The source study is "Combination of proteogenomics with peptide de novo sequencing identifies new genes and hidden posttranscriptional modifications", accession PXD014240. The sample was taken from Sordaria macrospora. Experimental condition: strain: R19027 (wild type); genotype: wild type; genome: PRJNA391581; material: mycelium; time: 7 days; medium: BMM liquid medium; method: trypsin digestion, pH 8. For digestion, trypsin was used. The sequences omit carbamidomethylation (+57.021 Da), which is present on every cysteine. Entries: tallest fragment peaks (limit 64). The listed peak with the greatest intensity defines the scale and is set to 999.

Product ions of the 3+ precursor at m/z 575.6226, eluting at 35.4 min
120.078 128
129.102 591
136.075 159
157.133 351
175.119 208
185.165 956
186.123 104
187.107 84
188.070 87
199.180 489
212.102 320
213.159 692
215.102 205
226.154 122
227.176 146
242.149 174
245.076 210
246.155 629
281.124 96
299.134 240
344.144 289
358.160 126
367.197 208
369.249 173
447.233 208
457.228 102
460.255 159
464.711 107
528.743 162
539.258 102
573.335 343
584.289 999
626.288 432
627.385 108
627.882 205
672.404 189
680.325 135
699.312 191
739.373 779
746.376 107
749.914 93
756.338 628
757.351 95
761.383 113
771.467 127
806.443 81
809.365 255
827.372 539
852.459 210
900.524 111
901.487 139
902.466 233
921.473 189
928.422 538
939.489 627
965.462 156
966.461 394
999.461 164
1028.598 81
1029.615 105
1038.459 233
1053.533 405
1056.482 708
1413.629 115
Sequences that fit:
1) VLVDELGATAGN[+0.9840]HSNAR [98%]
Mods: deamidation on N12; Calculated monoisotopic mass: 1723.8489 Da; Precursor mass error: -1.7 ppm; Intensity explained: 49%; Cleavages seen: 12 of 16; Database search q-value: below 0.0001; Taxon: Sordaria macrospora
Ion assignments:
175.119: y1
185.165: a2
187.107: internal VD-CO
213.159: b2
215.102: internal VD
242.149: internal LGA
245.076: internal DE
246.155: y2
344.144: internal VDE
358.160: internal DEL
447.233: y4
457.228: internal LVDE
464.711: y9++
528.743: y11++
584.289: y5
699.312: y6
756.338: y7
809.365: y8-H2O
827.372: y8
928.422: y9
999.461: y10
1038.459: y11-H2O
1056.482: y11
1413.629: y14